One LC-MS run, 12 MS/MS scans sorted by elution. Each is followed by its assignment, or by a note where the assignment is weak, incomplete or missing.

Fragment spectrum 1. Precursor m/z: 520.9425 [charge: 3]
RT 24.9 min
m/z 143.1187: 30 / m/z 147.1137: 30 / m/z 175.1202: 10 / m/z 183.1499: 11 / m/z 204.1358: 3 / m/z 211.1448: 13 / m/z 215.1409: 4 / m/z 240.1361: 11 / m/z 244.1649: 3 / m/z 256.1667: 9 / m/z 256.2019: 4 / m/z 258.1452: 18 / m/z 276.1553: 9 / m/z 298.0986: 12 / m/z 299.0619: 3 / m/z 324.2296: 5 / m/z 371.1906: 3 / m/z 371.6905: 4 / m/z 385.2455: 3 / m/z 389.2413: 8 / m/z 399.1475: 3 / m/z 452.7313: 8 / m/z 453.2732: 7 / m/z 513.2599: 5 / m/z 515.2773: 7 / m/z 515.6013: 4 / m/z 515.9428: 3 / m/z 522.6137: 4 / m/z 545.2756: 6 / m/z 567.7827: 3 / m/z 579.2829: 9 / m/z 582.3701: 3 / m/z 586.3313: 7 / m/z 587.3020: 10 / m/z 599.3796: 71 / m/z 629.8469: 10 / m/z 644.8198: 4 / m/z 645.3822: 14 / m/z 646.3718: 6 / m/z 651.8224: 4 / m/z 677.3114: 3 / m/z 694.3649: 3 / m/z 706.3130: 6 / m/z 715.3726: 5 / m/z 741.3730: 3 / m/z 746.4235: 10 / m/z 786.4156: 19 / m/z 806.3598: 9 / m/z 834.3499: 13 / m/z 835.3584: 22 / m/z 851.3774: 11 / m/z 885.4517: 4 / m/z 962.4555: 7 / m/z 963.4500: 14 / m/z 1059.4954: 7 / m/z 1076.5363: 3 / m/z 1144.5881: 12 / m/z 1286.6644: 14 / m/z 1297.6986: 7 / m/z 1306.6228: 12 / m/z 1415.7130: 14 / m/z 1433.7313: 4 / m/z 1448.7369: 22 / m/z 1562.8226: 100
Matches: unknown

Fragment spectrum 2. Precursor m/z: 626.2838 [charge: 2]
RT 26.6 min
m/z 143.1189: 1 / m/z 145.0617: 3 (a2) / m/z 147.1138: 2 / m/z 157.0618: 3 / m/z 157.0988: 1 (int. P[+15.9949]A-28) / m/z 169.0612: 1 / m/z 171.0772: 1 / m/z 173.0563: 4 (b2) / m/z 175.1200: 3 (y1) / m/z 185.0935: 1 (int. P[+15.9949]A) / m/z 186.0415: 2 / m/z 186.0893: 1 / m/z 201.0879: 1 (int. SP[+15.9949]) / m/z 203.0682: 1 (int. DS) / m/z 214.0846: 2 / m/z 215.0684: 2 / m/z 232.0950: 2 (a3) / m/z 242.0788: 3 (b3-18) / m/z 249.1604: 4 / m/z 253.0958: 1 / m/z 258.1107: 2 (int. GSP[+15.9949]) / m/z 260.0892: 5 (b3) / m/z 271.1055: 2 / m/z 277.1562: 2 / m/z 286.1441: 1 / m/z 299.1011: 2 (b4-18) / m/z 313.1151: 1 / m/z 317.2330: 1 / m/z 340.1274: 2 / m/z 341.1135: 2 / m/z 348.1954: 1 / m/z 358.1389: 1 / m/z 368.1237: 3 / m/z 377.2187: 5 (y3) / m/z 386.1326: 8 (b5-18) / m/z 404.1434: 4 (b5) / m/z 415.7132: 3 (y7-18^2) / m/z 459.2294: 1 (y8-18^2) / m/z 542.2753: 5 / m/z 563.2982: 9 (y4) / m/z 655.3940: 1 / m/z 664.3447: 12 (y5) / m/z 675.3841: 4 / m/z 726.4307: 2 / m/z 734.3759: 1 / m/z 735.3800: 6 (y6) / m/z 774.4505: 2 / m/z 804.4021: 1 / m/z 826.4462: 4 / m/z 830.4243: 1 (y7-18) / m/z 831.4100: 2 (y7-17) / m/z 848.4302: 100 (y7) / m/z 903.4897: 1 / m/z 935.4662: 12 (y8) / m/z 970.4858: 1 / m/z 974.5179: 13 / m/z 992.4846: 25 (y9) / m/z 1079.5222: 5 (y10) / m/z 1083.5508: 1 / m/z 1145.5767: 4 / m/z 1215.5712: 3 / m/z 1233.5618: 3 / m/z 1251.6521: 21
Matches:
#1 GDSGSP[+15.9949]ATWTTR, very likely
Share of listed intensity explained: 68%
Organism: Homo sapiens

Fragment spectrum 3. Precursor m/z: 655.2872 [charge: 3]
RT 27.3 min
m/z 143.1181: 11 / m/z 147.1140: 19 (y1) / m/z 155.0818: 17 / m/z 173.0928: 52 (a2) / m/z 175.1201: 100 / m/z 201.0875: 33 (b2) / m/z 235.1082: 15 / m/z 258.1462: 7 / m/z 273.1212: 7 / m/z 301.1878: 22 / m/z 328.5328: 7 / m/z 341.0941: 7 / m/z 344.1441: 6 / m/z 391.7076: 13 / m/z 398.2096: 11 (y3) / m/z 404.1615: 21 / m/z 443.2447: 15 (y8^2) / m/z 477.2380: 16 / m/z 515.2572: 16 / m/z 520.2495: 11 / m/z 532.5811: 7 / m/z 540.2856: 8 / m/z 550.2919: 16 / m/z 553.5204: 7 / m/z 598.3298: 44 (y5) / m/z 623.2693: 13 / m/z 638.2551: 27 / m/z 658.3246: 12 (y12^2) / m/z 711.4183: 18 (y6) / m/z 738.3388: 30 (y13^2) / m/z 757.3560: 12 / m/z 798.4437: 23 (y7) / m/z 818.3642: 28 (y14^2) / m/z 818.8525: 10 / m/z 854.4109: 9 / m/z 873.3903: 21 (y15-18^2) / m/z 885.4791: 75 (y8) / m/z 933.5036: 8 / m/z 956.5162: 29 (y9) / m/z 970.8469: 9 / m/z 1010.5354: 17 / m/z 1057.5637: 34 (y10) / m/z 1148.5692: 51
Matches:
#1 AEQC[+57.0215]C[+57.0215]EETASSISLH[+57.0215]GK, likely

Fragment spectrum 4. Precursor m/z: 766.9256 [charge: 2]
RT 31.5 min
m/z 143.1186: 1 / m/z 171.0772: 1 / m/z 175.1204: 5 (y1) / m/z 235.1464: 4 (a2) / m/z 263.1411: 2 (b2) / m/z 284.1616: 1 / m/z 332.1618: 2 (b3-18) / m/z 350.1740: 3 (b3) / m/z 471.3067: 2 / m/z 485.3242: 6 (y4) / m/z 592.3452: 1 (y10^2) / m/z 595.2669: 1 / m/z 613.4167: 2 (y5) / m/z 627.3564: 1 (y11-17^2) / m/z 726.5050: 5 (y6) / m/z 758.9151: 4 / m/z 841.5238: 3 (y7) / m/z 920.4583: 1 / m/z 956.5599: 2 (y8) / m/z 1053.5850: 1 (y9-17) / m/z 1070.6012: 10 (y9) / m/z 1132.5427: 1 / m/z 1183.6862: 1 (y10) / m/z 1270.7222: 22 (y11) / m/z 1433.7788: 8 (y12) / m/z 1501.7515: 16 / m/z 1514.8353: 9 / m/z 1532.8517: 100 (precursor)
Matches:
#1 VYSLNDDLKPAK[+14.0157]R, toss-up
#2 VYSLNDDLK[+14.0157]PAKR, long shot
The doubt is over which residue is modified.
Organism: Homo sapiens

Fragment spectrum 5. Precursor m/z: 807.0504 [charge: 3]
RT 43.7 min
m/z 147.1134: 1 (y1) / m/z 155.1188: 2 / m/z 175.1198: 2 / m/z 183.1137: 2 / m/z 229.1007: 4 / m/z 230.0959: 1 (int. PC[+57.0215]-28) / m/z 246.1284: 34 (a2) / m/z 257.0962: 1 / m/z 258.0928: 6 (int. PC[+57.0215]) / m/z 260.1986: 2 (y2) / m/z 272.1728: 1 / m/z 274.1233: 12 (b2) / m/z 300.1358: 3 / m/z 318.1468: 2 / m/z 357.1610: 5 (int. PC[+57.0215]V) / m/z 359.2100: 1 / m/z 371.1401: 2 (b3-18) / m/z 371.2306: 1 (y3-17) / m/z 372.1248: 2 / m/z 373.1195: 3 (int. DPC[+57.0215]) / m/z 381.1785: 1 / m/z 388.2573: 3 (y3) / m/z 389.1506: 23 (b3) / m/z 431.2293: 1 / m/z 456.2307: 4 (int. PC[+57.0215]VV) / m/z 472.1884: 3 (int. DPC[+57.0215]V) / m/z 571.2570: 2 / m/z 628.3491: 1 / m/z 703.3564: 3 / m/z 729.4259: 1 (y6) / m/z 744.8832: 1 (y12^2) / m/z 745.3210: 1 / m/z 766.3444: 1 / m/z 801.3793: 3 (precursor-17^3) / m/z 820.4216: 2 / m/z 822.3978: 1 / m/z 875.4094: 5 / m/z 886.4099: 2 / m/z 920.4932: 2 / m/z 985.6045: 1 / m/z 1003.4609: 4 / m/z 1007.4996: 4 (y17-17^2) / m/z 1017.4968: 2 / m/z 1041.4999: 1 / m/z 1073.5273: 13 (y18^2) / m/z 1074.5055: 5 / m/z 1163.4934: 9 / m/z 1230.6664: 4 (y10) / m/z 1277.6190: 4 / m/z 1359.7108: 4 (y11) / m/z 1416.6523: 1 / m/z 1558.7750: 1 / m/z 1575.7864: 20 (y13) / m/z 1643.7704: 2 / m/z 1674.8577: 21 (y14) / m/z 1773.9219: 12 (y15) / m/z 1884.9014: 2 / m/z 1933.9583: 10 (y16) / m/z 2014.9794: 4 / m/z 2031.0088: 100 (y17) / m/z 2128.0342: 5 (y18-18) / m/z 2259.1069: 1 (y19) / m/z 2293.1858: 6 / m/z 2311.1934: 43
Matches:
#1 C[+57.0215]LDPC[+57.0215]VVSEENMNK[+14.0157]NNIQLK, very likely
Share of listed intensity explained: 70%
Organism: Homo sapiens

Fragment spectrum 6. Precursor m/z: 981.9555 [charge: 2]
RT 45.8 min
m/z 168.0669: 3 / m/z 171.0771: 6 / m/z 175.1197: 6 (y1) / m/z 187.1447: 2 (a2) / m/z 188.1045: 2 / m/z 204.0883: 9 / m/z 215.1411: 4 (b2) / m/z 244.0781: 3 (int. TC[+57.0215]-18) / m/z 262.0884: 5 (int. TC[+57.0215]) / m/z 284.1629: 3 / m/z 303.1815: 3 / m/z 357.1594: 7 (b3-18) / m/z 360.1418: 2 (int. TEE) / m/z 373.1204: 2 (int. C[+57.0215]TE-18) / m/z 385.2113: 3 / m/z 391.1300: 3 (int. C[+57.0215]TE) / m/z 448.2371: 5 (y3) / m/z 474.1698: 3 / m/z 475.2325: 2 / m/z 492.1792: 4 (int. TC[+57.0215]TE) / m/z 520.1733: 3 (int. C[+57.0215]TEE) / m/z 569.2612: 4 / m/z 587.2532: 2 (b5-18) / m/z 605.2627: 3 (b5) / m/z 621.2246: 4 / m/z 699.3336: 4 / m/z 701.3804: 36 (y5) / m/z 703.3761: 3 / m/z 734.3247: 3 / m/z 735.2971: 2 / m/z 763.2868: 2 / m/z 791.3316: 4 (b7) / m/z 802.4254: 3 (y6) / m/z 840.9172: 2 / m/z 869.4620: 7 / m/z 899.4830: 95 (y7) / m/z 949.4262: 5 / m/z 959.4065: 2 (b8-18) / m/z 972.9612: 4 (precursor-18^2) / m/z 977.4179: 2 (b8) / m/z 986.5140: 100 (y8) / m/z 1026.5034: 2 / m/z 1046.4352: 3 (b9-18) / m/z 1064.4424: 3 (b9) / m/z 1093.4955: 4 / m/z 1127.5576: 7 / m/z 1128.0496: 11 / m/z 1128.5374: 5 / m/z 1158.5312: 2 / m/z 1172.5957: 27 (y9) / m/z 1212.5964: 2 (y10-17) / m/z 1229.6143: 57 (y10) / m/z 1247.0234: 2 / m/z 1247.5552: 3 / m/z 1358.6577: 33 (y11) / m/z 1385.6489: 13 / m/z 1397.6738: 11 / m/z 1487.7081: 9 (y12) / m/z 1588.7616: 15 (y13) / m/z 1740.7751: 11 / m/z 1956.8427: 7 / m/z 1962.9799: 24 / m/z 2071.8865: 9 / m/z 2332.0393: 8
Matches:
#1 ITC[+57.0215]TEEGWSPTPK[+27.9949]C[+57.0215]LR, very likely
Share of listed intensity explained: 70%

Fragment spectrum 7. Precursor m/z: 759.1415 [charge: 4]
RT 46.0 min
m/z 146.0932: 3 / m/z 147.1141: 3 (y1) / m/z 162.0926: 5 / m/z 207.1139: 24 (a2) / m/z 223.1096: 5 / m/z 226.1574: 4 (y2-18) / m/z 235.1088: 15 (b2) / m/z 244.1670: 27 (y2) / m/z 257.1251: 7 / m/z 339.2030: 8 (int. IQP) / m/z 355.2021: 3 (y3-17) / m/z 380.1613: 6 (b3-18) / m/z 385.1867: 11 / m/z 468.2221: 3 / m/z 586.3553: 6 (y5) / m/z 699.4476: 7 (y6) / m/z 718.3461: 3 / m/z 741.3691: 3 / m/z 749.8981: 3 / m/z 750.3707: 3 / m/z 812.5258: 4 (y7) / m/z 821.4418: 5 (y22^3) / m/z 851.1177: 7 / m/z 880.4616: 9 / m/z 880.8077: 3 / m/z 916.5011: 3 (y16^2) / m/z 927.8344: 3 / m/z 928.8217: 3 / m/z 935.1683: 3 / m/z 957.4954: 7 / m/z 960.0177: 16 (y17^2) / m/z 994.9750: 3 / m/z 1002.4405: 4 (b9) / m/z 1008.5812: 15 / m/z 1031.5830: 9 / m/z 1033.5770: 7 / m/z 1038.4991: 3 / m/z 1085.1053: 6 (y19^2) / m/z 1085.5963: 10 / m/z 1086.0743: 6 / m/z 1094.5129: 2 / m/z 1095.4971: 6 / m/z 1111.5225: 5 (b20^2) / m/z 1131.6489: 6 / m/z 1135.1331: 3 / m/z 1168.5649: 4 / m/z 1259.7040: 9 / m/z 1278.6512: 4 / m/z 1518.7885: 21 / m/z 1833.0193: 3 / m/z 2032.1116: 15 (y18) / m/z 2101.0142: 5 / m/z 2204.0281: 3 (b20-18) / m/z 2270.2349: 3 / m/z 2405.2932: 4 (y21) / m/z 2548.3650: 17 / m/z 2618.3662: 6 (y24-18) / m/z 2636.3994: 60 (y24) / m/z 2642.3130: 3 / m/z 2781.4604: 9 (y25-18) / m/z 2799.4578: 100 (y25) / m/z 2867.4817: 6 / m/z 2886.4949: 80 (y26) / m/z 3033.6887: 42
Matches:
#1 FSYSSGHVHLSSENK[+14.0157]FQNSAILTIQPK, likely
#2 FSYSSGHVHLSSE[+14.0157]NKFQNSAILTIQPK, long shot
The doubt is over which residue is modified.

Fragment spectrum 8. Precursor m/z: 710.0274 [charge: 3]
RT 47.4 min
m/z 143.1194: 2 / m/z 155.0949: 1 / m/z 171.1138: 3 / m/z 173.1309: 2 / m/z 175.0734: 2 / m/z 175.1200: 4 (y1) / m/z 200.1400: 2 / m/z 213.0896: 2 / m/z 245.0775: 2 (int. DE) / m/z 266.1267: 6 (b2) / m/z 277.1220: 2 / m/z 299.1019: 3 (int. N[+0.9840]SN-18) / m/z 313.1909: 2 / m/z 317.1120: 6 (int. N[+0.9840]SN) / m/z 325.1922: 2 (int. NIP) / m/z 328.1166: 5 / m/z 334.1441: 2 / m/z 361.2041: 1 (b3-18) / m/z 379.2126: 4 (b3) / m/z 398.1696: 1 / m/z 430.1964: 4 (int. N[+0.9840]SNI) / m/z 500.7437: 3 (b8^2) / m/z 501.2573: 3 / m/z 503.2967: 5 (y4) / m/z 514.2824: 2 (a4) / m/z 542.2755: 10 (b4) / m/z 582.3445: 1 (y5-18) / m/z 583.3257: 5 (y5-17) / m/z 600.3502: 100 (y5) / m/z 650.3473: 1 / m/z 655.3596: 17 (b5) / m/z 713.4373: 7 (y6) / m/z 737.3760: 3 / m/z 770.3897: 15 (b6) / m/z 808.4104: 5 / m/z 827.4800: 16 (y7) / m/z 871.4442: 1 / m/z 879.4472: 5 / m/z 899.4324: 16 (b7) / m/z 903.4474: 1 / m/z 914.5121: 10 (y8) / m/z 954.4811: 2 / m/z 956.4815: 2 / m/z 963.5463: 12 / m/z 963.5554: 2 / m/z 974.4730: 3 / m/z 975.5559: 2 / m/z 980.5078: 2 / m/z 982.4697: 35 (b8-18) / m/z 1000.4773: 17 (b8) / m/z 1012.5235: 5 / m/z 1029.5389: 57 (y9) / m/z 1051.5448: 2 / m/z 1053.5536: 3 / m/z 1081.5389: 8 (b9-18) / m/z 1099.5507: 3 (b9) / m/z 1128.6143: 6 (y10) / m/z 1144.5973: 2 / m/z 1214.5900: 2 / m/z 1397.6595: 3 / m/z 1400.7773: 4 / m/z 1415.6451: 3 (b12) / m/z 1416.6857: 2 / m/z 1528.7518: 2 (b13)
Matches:
#1 HQLYIDETVN[+0.9840]SNIPTNLR, near certain
Share of listed intensity explained: 80%
Organism: Homo sapiens

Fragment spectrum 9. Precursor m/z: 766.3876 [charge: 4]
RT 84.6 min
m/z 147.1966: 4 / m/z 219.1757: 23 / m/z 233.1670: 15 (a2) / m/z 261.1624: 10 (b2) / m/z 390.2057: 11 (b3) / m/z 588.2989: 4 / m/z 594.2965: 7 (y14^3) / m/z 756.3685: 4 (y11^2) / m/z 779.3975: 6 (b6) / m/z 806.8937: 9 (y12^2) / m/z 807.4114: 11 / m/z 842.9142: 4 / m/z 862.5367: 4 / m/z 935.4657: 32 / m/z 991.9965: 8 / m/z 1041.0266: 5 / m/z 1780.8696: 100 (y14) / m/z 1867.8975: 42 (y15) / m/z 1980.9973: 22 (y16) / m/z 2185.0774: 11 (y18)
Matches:
#1 IFELFEVGFLSPATFTVYEYH[+57.0215]RPDK, long shot

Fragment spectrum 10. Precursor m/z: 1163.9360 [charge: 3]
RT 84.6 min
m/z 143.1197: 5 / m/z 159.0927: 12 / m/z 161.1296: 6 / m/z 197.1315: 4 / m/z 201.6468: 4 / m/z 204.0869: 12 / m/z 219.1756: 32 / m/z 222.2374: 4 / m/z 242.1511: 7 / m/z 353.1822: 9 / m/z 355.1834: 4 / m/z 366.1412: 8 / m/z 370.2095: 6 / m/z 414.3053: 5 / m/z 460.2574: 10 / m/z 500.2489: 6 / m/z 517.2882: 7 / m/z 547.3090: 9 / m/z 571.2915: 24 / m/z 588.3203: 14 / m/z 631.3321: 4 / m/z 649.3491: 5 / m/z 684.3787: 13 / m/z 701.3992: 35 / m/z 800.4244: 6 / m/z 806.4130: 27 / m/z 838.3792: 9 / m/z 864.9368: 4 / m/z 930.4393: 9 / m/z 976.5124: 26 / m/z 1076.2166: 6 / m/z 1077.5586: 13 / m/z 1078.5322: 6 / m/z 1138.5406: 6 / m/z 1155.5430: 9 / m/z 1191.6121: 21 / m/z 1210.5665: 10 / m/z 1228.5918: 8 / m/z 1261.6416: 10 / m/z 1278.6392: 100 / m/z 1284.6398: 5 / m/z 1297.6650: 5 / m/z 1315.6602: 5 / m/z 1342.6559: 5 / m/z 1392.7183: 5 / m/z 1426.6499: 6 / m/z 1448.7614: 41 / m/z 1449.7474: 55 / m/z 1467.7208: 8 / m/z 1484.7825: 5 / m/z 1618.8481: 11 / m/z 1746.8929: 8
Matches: unidentified

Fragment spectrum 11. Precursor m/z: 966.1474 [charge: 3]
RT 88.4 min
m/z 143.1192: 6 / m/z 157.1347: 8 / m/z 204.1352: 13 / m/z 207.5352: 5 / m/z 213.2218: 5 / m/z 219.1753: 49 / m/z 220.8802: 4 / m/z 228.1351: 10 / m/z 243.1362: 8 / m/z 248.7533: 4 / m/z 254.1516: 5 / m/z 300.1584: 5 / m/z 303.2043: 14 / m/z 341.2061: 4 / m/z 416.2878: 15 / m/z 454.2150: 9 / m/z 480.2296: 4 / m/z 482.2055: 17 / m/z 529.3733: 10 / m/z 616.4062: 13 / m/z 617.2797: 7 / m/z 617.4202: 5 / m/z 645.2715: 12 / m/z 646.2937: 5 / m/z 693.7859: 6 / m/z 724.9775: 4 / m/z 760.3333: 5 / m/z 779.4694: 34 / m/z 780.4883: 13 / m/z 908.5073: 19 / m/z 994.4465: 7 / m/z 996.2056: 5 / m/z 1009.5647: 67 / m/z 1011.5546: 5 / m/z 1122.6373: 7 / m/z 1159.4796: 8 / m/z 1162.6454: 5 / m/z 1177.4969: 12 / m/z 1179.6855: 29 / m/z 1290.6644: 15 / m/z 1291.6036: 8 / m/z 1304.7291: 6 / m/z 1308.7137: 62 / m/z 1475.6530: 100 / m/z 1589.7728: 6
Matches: no peptide assigned

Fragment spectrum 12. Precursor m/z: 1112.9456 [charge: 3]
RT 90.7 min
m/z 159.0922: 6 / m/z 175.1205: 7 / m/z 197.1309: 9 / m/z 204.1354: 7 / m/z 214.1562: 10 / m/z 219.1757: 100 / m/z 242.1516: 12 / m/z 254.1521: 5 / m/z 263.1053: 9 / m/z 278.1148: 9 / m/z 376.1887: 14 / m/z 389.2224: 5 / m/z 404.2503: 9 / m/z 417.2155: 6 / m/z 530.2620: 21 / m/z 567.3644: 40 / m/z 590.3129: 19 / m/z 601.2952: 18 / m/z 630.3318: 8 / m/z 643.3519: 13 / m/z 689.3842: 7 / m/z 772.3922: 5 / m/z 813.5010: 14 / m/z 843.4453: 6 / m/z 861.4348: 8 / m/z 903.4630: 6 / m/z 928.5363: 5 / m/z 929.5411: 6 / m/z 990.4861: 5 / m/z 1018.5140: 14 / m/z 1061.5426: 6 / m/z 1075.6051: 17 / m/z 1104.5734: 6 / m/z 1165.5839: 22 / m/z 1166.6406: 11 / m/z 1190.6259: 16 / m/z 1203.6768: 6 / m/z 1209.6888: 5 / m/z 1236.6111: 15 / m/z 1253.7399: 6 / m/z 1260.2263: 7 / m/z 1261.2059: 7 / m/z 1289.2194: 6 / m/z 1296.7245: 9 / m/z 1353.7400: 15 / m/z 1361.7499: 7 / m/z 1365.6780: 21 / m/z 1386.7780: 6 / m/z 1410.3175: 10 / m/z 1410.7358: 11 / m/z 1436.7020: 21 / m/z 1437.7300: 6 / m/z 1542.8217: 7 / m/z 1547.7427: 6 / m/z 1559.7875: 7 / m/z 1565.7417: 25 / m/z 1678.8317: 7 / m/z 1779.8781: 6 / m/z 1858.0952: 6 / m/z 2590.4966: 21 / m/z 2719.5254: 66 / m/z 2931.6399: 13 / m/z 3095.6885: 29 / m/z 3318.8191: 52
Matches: unidentified

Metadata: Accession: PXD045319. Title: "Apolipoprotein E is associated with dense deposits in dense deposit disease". The sample was obtained from Homo sapiens. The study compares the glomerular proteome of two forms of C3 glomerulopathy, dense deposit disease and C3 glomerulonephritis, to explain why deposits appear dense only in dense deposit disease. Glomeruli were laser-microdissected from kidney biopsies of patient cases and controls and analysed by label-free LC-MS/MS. Sample details: material: laser-microdissected glomeruli (FFPE kidney biopsy); clinical group: dense deposit disease. For digestion, trypsin was used.